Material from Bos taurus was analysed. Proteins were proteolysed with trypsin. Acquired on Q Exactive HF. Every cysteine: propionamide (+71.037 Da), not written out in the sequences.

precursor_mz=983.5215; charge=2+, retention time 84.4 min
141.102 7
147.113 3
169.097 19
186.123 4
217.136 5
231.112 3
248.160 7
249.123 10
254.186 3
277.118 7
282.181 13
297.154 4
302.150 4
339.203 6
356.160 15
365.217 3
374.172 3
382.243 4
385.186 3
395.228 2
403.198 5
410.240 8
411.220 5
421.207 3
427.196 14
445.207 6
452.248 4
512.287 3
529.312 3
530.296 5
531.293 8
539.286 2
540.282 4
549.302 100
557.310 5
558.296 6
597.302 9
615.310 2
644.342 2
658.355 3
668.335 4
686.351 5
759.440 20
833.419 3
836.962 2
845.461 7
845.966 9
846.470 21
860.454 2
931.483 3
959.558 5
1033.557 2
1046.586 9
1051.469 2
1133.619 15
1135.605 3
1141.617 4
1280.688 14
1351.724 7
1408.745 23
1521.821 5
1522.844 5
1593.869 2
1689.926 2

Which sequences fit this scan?
EFPALGAFSSLSPIPGFTK
Confidence: 99%

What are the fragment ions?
{"141.102": "internal PA-CO", "147.113": "y1", "169.097": "internal PA", "248.160": "y2", "249.123": "a2", "277.118": "b2", "282.181": "internal PAL", "302.150": "internal PGF", "339.203": "internal PALG", "356.160": "b3-H2O", "365.217": "internal PIPG", "374.172": "b3", "395.228": "y3", "403.198": "internal PGFT", "410.240": "internal PALGA", "427.196": "b4-H2O", "445.207": "b4", "452.248": "y4", "512.287": "internal PIPGF", "530.296": "a5", "531.293": "y5-H2O", "540.282": "b5-H2O", "549.302": "y5", "557.310": "internal PALGAF", "558.296": "b5", "597.302": "b6-H2O", "615.310": "b6", "658.355": "a7", "668.335": "b7-H2O", "686.351": "b7", "759.440": "y7", "833.419": "b8", "845.461": "y17^2", "845.966": "y17^2 13C", "846.470": "y8", "959.558": "y9", "1046.586": "y10", "1133.619": "y11", "1280.688": "y12", "1351.724": "y13", "1408.745": "y14", "1521.821": "y15", "1689.926": "y17"}

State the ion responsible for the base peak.
m/z 549.302 = y5; the last 5 residues (PGFTK), charge 1+.